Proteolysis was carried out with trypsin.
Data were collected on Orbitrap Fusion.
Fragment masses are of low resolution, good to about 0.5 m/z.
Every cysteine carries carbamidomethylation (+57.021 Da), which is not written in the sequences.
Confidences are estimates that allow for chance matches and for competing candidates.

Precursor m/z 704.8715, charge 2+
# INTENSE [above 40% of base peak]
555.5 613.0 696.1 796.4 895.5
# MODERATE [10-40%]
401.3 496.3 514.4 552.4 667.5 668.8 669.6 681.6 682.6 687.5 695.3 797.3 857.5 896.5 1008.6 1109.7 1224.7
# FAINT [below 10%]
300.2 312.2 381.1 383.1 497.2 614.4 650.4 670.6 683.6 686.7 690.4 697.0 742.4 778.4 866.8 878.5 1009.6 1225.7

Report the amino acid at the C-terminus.
That is lysine (K).

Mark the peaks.
895.5: y7
613.0: y10^2
796.4: y6
696.1: precursor-H2O^2
555.5: y9^2
552.4: y4
667.5: y5
896.5: y7 iso1
669.6: y11^2
797.3: y6 iso1
1008.6: y8
401.3: b4
514.4: b5
1109.7: y9
1224.7: y10
496.3: b5-H2O
857.5: b8
650.4: y5-NH3
778.4: y6-H2O
383.1: b4-H2O
1225.7: y10 iso1
1009.6: y8 iso1
878.5: y7-NH3
300.2: b3
742.4: b7

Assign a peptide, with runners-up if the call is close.
  ALDTLVEDYNKK: confident